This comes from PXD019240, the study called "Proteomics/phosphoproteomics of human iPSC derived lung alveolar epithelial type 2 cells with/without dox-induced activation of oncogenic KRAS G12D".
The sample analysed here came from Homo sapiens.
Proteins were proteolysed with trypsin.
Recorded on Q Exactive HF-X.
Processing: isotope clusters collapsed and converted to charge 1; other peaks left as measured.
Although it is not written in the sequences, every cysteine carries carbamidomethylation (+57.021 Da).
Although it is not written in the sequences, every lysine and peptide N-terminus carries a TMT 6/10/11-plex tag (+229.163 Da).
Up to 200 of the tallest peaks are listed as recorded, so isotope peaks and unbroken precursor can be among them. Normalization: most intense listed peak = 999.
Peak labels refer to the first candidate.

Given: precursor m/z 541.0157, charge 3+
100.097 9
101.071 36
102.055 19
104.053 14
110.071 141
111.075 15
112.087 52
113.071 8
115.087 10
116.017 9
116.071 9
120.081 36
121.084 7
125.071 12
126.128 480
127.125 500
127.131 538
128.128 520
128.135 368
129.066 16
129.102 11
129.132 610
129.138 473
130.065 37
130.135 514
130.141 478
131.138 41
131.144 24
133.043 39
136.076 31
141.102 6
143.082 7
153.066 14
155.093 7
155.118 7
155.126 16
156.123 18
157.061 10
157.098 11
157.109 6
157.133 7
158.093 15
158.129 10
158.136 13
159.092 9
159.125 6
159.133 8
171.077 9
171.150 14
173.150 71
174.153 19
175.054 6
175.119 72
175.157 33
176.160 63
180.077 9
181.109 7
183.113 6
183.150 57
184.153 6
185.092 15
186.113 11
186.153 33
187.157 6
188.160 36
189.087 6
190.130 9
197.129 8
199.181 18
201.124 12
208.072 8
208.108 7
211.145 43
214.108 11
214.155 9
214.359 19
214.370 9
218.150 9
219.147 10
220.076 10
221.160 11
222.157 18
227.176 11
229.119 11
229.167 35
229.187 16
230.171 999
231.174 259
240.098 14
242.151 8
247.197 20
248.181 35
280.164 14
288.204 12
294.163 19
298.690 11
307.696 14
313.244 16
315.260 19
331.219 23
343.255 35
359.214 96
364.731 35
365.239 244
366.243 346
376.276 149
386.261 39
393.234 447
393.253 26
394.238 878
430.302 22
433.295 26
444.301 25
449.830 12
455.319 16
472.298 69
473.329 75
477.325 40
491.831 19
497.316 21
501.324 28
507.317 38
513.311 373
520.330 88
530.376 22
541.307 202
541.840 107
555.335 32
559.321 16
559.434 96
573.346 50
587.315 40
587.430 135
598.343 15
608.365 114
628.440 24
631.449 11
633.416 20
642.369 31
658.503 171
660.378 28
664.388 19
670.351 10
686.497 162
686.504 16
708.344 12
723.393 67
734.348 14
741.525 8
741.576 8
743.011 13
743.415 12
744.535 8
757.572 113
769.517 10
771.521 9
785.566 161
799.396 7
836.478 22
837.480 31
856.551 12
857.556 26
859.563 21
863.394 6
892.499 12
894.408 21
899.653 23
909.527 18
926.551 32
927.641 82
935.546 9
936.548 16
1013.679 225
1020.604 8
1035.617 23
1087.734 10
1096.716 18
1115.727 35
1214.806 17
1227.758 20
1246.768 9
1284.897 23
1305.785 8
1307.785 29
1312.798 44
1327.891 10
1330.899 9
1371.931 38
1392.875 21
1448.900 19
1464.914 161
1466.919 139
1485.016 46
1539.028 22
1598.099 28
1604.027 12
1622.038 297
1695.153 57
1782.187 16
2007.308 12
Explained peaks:
y1	376.276
y2	507.317
y3	608.365
y4	723.393
y5	836.478
y6	935.546
b1	587.430
b2	686.497
b3	785.566
b4^2	449.830
b5	1013.679
b6-H2O	1096.716
b7-H2O	1227.758
a1	559.434
a2	658.503
a3	757.572
immonium M	104.053
cleaved tag	230.171
reporter ion	126.128
reporter ion	127.125
reporter ion	127.131
reporter ion	128.128
reporter ion	128.135
reporter ion	129.132
reporter ion	129.138
reporter ion	130.135
reporter ion	130.141
reporter ion	131.138
reporter ion	131.144
cleaved tag+i	231.174
Plausible peptides: {"KVVLDTMK": "high, 99%"}
Modifications: only the fixed ones | Formula: C65[13C]12H136N13[15N]3O18S | Matched intensity: 52% | Cleavages seen: 7 of 7 | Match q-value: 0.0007 | From protein: KRR1 small subunit processome component homolog (KRR1, Q13601) | Species: Homo sapiens | Order not fixed by the main ion series: none